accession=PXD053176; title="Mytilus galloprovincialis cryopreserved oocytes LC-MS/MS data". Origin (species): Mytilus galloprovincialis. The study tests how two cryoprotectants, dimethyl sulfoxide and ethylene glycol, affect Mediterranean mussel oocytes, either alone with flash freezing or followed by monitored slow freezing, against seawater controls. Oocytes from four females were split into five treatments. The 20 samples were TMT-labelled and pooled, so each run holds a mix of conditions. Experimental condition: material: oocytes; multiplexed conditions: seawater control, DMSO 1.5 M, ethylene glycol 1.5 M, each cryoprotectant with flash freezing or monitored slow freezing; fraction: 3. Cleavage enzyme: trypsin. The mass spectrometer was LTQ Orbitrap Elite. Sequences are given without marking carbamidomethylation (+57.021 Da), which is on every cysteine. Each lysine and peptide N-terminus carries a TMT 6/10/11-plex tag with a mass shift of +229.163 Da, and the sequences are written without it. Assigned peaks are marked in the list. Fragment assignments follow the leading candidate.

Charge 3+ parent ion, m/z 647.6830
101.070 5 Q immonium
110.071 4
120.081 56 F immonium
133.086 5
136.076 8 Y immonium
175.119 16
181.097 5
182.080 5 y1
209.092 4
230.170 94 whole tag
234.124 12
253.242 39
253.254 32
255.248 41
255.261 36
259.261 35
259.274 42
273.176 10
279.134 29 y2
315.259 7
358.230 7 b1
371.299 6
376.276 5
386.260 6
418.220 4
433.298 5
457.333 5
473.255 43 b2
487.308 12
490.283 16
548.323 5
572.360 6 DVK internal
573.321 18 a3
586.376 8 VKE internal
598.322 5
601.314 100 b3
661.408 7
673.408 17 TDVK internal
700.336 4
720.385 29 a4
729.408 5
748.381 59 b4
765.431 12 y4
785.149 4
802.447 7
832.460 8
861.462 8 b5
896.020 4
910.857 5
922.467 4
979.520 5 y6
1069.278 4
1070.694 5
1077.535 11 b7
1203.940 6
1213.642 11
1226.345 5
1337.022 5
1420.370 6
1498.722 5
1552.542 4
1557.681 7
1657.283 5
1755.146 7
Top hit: QDQFITDVKEPY [0.99]
Formula: C83[13C]8H139N17[15N]2O27 | Calculated mass: 1940.0297 Da | Explained intensity: 52% | Bonds covered: 10 of 11 | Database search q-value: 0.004 | Neutral mass: 1940.027 Da | Termini: one end was not made by the enzyme | Order not fixed by the main ion series: K9-E10